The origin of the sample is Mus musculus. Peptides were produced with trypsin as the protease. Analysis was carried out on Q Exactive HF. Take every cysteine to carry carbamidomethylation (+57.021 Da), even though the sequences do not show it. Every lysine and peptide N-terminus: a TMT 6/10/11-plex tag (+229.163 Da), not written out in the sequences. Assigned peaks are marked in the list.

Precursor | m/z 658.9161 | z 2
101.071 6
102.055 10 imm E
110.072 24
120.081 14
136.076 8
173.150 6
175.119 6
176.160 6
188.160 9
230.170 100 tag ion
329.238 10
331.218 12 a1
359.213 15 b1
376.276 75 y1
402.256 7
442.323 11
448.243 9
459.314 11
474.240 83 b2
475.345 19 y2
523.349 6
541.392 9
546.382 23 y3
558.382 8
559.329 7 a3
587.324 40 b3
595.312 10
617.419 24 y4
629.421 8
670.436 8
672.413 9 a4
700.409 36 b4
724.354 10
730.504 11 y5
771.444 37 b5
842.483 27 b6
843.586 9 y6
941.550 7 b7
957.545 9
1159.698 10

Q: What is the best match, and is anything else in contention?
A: EDLLAAVK (high)